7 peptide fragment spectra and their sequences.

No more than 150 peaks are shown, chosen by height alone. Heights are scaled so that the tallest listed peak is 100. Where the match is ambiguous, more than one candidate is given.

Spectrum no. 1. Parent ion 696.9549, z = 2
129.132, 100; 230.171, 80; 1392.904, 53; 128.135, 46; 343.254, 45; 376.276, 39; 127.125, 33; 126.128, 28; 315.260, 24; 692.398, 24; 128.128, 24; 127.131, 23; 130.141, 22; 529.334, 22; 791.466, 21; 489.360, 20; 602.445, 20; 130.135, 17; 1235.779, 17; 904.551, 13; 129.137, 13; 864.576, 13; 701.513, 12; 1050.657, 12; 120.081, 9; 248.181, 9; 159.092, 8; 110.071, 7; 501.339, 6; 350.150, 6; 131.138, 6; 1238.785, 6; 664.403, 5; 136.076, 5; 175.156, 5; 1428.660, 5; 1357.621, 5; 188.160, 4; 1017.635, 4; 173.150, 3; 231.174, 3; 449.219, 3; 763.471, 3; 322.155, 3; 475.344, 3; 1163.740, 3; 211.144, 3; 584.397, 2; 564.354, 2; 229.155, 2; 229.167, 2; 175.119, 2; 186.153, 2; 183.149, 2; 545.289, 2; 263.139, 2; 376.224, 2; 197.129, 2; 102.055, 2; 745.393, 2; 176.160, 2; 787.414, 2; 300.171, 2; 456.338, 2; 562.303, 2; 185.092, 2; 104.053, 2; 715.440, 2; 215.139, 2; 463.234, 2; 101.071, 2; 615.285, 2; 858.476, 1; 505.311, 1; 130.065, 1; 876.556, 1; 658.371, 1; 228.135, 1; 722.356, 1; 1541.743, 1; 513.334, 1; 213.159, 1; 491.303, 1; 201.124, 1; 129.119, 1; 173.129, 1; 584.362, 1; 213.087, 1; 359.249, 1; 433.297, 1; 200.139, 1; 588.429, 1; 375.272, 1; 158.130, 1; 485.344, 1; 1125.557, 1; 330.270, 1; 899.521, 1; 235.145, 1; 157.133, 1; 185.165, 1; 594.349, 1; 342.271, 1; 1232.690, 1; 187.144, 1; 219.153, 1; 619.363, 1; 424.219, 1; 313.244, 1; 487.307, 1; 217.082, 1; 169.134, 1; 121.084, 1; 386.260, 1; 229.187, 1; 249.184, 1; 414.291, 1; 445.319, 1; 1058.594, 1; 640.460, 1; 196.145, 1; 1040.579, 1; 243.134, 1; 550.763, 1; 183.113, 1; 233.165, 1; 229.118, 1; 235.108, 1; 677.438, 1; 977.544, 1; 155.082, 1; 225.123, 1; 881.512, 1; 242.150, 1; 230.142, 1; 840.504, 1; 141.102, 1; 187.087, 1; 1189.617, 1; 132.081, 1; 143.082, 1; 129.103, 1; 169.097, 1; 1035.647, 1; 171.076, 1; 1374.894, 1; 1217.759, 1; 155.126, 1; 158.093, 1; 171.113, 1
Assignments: 126.13: reporter ion | 127.13: reporter ion | 127.13: reporter ion | 128.13: reporter ion | 128.14: reporter ion | 129.13: reporter ion | 129.14: reporter ion | 130.14: reporter ion | 130.14: reporter ion | 131.14: reporter ion | 136.08: imm Y | 159.09: imm W | 185.17: internal-VL-28 | 213.16: internal-VL | 230.17: whole tag | 231.17: whole tag+i | 235.15: internal-YV-28 | 263.14: internal-YV | 315.26: a1 | 322.16: internal-WY-28 | 343.25: b1 | 350.15: internal-WY | 359.25: y1-17 | 376.22: internal-YVL | 376.28: y1 | 449.22: internal-WYV | 489.36: y2 | 501.34: a2 | 529.33: b2 | 562.30: internal-WYVL | 602.45: y3 | 664.40: a3 | 692.40: b3 | 701.51: y4 | 763.47: a4 | 791.47: b4 | 864.58: y5 | 876.56: a5 | 904.55: b5 | 1017.64: b6 | 1050.66: y6 | 1392.90: precursor
Proposed sequence: [TMT6plex]-LWYVLLK[TMT6plex]
Posterior probability: 99%
Backbone bonds with an ion: 6 of 6
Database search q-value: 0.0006
Source protein: Large ribosomal subunit protein uL29m (MRPL47, Q9HD33)
Residues: 101-107
Measured neutral mass: 1391.895 Da

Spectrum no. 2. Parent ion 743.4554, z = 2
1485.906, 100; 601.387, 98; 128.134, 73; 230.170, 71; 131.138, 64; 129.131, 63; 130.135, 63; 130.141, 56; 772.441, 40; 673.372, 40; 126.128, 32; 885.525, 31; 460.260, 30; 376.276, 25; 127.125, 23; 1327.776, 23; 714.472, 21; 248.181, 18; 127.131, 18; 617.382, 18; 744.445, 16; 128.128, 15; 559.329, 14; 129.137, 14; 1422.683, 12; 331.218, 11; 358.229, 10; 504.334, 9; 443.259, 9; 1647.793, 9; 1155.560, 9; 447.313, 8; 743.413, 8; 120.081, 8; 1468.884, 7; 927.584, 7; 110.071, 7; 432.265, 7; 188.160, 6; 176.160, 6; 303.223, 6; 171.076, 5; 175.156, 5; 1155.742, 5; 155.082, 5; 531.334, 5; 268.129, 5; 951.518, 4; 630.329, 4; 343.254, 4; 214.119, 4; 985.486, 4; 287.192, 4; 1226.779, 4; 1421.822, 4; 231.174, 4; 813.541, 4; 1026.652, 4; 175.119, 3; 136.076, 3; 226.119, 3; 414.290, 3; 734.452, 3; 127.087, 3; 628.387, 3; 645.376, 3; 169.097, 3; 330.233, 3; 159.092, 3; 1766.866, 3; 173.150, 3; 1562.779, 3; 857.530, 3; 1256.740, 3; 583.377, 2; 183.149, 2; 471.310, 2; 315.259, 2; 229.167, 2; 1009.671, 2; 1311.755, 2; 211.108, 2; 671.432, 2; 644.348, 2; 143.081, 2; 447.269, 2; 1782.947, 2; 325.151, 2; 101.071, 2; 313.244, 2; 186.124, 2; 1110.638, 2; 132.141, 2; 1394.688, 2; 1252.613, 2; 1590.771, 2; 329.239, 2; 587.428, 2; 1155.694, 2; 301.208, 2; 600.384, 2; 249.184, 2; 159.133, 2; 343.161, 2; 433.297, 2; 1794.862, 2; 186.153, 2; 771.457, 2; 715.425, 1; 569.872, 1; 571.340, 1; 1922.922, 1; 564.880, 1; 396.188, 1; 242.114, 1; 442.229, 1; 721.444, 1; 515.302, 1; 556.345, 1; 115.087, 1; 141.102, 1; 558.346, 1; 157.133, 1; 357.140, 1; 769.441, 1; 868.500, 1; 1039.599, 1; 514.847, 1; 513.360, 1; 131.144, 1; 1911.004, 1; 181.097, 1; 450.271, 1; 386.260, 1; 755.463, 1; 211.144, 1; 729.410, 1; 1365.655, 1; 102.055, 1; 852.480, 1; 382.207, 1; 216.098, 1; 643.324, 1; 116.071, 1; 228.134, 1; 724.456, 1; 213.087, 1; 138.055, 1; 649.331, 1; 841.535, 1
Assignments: 102.06: imm E | 126.13: reporter ion | 127.09: internal-PG-28 | 127.13: reporter ion | 127.13: reporter ion | 128.13: reporter ion | 128.13: reporter ion | 129.13: reporter ion | 129.14: reporter ion | 130.14: reporter ion | 130.14: reporter ion | 131.14: reporter ion | 131.14: reporter ion | 132.14: reporter ion+i | 155.08: internal-PG | 183.15: internal-LP-28 | 186.12: internal-VN-28 | 211.14: internal-LP | 214.12: internal-VN | 226.12: internal-PGA | 230.17: whole tag | 231.17: whole tag+i | 303.22: a1 | 325.15: internal-EVN-18 | 331.22: b1 | 343.16: internal-EVN | 376.28: y1 | 432.27: a2 | 442.23: internal-EVNV | 447.31: y2 | 460.26: b2 | 504.33: y3 | 531.33: a3 | 559.33: b3 | 583.38: y4-18 | 601.39: y4 | 645.38: a4 | 673.37: b4 | 714.47: y5 | 734.45: precursor-18^2 | 744.45: a5 | 772.44: b5 | 813.54: y6 | 857.53: a6 | 868.50: b6-17 | 885.53: b6 | 927.58: y7 | 1026.65: y8 | 1039.60: b8 | 1110.64: b9 | 1155.69: y9 | 1485.91: precursor
Proposed sequence: [TMT6plex]-TEVNVLPGAK[TMT6plex]
Posterior probability: 99%
Backbone bonds with an ion: 9 of 9
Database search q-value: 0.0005
Source protein: Inter-alpha-trypsin inhibitor heavy chain H2 (ITIH2, P19823)
Residues: 167-176
Measured neutral mass: 1484.896 Da

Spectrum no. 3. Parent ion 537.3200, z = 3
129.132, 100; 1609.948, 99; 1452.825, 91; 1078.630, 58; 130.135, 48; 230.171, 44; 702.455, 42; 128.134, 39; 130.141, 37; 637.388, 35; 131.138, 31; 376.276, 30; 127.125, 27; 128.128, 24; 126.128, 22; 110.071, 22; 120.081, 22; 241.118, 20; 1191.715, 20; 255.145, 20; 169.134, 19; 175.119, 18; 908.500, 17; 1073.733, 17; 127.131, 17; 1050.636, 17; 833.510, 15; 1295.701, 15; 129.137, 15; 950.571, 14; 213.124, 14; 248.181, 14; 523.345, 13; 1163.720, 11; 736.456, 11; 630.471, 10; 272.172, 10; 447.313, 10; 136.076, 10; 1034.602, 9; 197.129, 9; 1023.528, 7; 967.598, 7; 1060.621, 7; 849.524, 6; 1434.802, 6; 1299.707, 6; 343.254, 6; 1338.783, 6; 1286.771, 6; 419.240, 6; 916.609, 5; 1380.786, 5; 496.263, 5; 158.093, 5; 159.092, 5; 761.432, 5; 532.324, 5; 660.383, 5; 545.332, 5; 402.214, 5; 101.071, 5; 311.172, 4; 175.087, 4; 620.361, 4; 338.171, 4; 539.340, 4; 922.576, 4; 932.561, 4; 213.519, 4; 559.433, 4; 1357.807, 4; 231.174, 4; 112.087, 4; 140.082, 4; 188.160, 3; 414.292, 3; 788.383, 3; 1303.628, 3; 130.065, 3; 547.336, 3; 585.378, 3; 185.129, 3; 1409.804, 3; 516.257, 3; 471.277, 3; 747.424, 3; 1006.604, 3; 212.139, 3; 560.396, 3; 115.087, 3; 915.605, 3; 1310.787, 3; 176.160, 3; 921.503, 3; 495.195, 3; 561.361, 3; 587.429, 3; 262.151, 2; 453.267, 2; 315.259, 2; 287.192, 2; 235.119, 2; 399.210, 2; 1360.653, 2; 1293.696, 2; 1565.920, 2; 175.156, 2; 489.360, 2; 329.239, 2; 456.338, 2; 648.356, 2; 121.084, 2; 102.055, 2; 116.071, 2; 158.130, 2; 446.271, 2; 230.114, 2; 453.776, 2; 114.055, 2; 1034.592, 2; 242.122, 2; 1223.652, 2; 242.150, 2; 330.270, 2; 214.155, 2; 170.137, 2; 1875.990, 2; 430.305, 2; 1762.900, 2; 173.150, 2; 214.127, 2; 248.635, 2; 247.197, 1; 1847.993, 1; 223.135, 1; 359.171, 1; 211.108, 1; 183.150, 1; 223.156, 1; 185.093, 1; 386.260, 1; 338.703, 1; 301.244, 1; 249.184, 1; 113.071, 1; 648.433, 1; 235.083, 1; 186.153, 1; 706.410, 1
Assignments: 101.07: imm Q | 112.09: imm R-17 | 120.08: imm F | 121.08: imm F+i | 126.13: reporter ion | 127.13: reporter ion | 127.13: reporter ion | 128.13: reporter ion | 128.13: reporter ion | 129.13: reporter ion | 129.14: reporter ion | 130.14: reporter ion | 130.14: reporter ion | 131.14: reporter ion | 158.09: y1-17 | 175.12: y1 | 230.17: whole tag | 231.17: whole tag+i | 255.15: y2-17 | 272.17: y2 | 402.21: y3-17 | 419.24: y3 | 532.32: y4 | 559.43: a1 | 587.43: b1 | 660.38: y5 | 702.46: b2 | 761.43: y6 | 849.52: b3 | 908.50: y7 | 922.58: a4 | 932.56: b4-18 | 950.57: b4 | 1023.53: y8 | 1050.64: a5 | 1060.62: b5-18 | 1078.63: b5 | 1163.72: a6 | 1191.72: b6 | 1310.79: a7 | 1338.78: b7 | 1609.95: precursor
Proposed sequence: [TMT6plex]-K[TMT6plex]DFTQLFPR
Posterior probability: 99%
Backbone bonds with an ion: 8 of 8
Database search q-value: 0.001
Source protein: Mitogen-activated protein kinase 13 (MAPK13, O15264)
Residues: 268-276
Measured neutral mass: 1608.938 Da

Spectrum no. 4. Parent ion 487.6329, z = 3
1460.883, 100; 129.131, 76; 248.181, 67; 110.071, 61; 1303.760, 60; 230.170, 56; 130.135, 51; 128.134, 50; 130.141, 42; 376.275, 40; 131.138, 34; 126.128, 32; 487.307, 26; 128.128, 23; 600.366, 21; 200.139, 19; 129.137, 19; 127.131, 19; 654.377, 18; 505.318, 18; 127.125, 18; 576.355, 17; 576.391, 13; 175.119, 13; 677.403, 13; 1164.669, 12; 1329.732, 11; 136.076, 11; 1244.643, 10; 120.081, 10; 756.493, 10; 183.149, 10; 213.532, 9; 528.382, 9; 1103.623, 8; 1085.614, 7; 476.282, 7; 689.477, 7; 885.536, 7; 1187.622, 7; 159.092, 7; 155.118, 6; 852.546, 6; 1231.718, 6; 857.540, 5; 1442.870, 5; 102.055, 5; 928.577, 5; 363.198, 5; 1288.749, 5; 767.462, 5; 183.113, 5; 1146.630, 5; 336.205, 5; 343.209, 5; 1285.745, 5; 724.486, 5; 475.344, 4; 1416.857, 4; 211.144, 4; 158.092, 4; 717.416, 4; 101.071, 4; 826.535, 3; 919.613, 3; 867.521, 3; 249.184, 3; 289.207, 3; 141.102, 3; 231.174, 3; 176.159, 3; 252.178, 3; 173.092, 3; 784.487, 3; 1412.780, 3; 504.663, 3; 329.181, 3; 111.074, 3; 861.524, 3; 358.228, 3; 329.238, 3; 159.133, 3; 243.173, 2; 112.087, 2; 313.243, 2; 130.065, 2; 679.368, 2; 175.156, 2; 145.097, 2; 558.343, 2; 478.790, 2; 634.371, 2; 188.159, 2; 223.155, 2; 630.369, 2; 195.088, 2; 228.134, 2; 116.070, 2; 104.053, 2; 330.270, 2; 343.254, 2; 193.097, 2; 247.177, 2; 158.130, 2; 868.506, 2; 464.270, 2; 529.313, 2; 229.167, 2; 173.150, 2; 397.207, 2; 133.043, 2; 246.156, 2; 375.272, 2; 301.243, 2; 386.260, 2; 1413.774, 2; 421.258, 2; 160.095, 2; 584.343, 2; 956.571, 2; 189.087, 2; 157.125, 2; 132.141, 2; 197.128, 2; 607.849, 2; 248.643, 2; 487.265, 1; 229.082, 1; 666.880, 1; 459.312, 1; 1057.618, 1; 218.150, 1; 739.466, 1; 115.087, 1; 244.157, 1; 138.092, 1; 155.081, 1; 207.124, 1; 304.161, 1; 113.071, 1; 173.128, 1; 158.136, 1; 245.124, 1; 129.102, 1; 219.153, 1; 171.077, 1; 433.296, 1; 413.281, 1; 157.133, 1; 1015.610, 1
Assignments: 102.06: imm E | 112.09: imm R-17 | 126.13: reporter ion | 127.13: reporter ion | 127.13: reporter ion | 128.13: reporter ion | 128.13: reporter ion | 129.13: reporter ion | 129.14: reporter ion | 130.14: reporter ion | 130.14: reporter ion | 131.14: reporter ion | 132.14: reporter ion+i | 230.17: whole tag | 231.17: whole tag+i | 243.17: b2^2 | 244.16: y2-18^2 | 301.24: a1 | 329.24: b1 | 336.21: b4^2 | 376.28: y1 | 478.79: b7^2 | 487.31: y2-18 | 505.32: y2 | 558.34: y3-18 | 576.36: y3 | 600.37: b3 | 654.38: b4-17 | 677.40: y4 | 756.49: a5 | 767.46: b5-17 | 784.49: b5 | 857.54: a6 | 861.52: y6 | 867.52: b6-18 | 868.51: b6-17 | 885.54: b6 | 928.58: a7 | 956.57: b7 | 1057.62: a8 | 1085.61: b8 | 1460.88: precursor
Proposed sequence: [TMT6plex]-VRDALTAEK[TMT6plex]
Posterior probability: 99%
Backbone bonds with an ion: 8 of 8
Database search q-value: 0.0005
Source protein: Calcyclin-binding protein (CACYBP, Q9HB71)
Residues: 25-33
Measured neutral mass: 1459.877 Da

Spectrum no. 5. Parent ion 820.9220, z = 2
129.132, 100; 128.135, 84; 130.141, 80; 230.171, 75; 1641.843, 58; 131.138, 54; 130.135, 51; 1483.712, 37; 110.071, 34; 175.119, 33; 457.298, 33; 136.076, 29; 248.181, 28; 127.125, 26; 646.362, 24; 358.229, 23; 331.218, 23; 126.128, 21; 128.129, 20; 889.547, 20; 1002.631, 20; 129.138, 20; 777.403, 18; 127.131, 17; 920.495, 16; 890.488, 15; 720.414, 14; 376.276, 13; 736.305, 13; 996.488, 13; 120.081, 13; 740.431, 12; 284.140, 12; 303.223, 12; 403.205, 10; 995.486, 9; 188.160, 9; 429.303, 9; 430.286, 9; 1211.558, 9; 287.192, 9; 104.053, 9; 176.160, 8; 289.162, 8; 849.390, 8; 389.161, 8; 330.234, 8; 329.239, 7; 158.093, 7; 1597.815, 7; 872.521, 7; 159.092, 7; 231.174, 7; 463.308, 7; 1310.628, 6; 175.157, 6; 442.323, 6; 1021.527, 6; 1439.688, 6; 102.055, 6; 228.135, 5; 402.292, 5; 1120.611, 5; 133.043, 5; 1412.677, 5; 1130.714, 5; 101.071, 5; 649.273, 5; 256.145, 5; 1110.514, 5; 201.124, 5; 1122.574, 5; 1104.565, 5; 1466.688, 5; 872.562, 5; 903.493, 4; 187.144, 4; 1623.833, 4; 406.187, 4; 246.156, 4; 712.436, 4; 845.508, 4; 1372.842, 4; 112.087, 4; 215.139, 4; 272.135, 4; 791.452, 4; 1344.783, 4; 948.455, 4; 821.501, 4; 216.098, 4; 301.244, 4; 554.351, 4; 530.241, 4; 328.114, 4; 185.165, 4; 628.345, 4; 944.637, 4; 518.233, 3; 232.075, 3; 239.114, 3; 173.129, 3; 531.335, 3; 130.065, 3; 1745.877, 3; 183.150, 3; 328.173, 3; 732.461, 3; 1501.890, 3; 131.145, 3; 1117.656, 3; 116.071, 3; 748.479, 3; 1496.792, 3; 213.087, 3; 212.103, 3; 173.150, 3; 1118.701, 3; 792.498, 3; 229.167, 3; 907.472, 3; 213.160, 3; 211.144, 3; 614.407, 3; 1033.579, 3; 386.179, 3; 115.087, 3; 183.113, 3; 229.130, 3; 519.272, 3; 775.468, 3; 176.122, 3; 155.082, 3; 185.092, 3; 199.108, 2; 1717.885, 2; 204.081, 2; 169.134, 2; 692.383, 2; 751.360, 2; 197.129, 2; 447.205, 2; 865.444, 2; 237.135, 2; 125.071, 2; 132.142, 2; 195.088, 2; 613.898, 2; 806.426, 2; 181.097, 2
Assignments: 104.05: imm M | 112.09: imm R-17 | 126.13: reporter ion | 127.13: reporter ion | 127.13: reporter ion | 128.13: reporter ion | 128.14: reporter ion | 129.13: reporter ion | 129.14: reporter ion | 130.14: reporter ion | 130.14: reporter ion | 131.14: reporter ion | 131.15: reporter ion | 132.14: reporter ion+i | 133.04: imm C(cam) | 158.09: y1-17 | 175.12: y1 | 176.12: y1+i | 229.13: y2-17 | 230.17: whole tag | 231.17: whole tag+i | 246.16: y2 | 303.22: a1 | 331.22: b1 | 389.16: y3-17 | 402.29: a2 | 406.19: y3 | 430.29: b2 | 519.27: y4 | 531.34: b3 | 628.35: b4-18 | 646.36: b4 | 751.36: y6 | 777.40: b5 | 890.49: b6 | 995.49: y8 | 1021.53: b7 | 1104.57: b8-18 | 1110.51: y9 | 1122.57: b8 | 1211.56: y10 | 1310.63: y11
Proposed sequence: [TMT6plex]-TVTDMLMTIC[Carbamidomethyl]AR
Posterior probability: 99%
Backbone bonds with an ion: 11 of 11
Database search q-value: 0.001
Source protein: Talin-1 (TLN1, Q9Y490)
Residues: 107-118
Measured neutral mass: 1639.829 Da

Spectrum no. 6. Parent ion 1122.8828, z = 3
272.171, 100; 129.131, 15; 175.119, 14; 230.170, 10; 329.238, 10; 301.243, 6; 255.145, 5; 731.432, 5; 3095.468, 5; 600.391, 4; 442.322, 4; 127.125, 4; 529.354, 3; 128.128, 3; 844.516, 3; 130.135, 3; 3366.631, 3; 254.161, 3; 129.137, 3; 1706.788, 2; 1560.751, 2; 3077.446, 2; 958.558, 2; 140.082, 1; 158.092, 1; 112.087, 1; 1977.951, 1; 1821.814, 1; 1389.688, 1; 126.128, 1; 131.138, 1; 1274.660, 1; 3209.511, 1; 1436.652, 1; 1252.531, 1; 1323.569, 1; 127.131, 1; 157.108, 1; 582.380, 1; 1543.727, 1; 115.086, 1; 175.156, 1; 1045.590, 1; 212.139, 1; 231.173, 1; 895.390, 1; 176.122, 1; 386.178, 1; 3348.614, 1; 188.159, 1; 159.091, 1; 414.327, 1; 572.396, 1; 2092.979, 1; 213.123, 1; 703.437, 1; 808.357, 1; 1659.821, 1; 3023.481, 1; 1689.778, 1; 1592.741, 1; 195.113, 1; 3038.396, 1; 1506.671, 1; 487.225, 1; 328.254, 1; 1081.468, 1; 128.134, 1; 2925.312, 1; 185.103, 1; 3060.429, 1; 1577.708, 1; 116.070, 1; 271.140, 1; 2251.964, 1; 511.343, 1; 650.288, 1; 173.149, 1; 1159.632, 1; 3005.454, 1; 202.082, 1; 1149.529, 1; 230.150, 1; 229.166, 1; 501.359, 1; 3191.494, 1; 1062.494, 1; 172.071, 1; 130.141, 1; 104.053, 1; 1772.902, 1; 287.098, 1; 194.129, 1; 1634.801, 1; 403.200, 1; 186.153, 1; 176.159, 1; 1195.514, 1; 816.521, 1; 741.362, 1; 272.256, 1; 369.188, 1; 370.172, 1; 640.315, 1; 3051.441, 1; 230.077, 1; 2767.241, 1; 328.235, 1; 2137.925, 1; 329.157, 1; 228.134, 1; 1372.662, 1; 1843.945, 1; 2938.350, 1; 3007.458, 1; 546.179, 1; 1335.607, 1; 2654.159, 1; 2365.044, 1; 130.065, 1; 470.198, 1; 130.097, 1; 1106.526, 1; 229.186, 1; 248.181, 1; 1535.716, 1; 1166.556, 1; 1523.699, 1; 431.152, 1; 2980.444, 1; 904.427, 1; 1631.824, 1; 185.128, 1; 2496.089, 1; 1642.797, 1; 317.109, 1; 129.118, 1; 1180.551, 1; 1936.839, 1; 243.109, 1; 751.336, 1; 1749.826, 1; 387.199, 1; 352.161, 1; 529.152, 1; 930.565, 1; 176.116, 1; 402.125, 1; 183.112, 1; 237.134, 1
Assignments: 104.05: imm M | 112.09: imm R-17 | 126.13: reporter ion | 127.13: reporter ion | 127.13: reporter ion | 128.13: reporter ion | 128.13: reporter ion | 129.13: reporter ion | 129.14: reporter ion | 130.14: reporter ion | 130.14: reporter ion | 131.14: reporter ion | 157.11: y1-18 | 158.09: y1-17 | 159.09: imm W | 172.07: internal-NG | 175.12: y1 | 176.12: y1+i | 185.13: internal-LA | 202.08: internal-NS | 228.13: internal-IN | 230.08: internal-ND | 230.17: whole tag | 231.17: whole tag+i | 243.11: internal-AGN | 254.16: y2-18 | 255.15: y2-17 | 271.14: internal-NGV | 272.17: y2 | 287.10: internal-DNG | 301.24: a1 | 317.11: internal-SND | 329.16: internal-GRD | 329.24: b1 | 369.19: y3-18 | 370.17: y3-17 | 386.18: internal-GGRD | 387.20: y3 | 402.13: internal-DDNG | 403.20: internal-LSAM | 414.33: a2 | 431.15: internal-NSND | 442.32: b2 | 501.36: a3 | 511.34: b3-18 | 529.35: b3 | 572.40: a4 | 582.38: b4-18 | 600.39: b4 | 640.32: y6-17 | 703.44: a5 | 731.43: b5 | 741.36: y7-17 | 816.52: a6 | 844.52: b6 | 904.43: y8-17 | 930.57: a7 | 958.56: b7 | 1045.59: b8 | 1062.49: y10-17 | 1149.53: y11-17 | 1159.63: b9 | 1166.56: y11 | 1274.66: b10 | 1335.61: y12-17 | 1372.66: b11-17 | 1389.69: b11 | 1506.67: y14-17 | 1523.70: y14 | 1543.73: b13-17 | 1560.75: b13 | 1577.71: y15-17 | 1631.82: a14 | 1642.80: b14-17 | 1659.82: b14 | 1772.90: b15 | 1843.95: b16 | 1977.95: y19 | 2092.98: y20 | 2767.24: y26 | 2925.31: y28 | 2980.44: b27 | 3038.40: y29 | 3077.45: b28-18 | 3095.47: b28 | 3366.63: precursor
Proposed sequence: [TMT6plex]-VLSAMINSNDDNGVLAGNWSGTYTGGRDPR
Posterior probability: 90%
Backbone bonds with an ion: 19 of 29
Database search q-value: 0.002
Source protein: Protein-glutamine gamma-glutamyltransferase E (TGM3, Q08188)
Residues: 219-248
Measured neutral mass: 3365.627 Da

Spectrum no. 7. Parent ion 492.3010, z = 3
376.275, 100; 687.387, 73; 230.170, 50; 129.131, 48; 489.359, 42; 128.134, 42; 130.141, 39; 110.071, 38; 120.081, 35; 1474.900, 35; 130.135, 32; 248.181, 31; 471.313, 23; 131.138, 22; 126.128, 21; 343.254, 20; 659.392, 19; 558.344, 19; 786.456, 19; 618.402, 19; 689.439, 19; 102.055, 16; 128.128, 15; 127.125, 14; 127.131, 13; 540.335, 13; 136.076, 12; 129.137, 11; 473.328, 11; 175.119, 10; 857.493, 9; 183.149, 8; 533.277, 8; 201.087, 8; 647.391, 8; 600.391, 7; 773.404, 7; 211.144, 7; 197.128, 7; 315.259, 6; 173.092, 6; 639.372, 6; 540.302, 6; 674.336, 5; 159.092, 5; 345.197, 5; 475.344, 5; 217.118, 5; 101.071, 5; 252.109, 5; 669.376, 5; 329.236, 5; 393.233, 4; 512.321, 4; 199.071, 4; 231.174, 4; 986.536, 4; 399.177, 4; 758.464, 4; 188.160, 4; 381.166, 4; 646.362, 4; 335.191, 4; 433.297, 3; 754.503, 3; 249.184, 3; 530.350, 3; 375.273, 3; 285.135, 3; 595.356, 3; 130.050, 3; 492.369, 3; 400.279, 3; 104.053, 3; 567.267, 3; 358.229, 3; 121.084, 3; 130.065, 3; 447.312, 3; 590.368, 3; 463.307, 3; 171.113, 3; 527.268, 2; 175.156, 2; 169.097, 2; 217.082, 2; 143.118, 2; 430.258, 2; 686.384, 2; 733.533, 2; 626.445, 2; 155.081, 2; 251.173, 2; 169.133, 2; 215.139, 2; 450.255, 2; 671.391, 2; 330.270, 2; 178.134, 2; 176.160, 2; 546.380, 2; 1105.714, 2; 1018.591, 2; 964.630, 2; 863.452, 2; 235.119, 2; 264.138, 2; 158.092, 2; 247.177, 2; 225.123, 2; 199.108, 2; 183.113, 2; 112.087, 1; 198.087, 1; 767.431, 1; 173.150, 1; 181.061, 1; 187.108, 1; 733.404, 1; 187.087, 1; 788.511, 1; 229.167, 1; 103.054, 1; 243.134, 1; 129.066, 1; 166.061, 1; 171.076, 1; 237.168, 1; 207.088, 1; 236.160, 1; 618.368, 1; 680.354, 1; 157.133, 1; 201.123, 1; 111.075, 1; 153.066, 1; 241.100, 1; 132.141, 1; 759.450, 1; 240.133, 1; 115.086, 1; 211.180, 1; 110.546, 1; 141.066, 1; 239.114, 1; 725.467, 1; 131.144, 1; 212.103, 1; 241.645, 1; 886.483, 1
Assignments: 101.07: imm Q | 102.06: imm E | 126.13: reporter ion | 127.13: reporter ion | 127.13: reporter ion | 128.13: reporter ion | 128.13: reporter ion | 129.13: reporter ion | 129.14: reporter ion | 130.14: reporter ion | 130.14: reporter ion | 131.14: reporter ion | 131.14: reporter ion | 132.14: reporter ion+i | 143.12: internal-VA-28 | 171.11: internal-VA | 173.09: internal-AE-28 | 199.07: internal-SE-18 | 201.09: internal-AE | 215.14: internal-EL-28 | 217.08: internal-SE | 225.12: internal-EL-18 | 230.17: whole tag | 231.17: whole tag+i | 243.13: internal-EL | 315.26: a1 | 343.25: b1 | 376.28: y1 | 471.31: b2 | 489.36: y2 | 530.35: a3 | 540.34: b3-18 | 558.34: b3 | 600.39: y3-18 | 618.40: y3 | 659.39: a4 | 669.38: b4-18 | 687.39: b4 | 689.44: y4 | 758.46: a5 | 786.46: b5 | 788.51: y5 | 857.49: b6 | 986.54: b7
Proposed sequence: [TMT6plex]-LQSEVAELK[TMT6plex]
Posterior probability: 99%
Backbone bonds with an ion: 8 of 8
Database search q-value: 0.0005
Source protein: IST1 homolog (IST1, P53990)
Residues: 110-118
Measured neutral mass: 1473.881 Da

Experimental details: Organism(s): Homo sapiens. The proteins had been digested by trypsin. Acquisition was done on Q Exactive HF-X. Charge deconvolution was applied to those fragments whose charge was readable.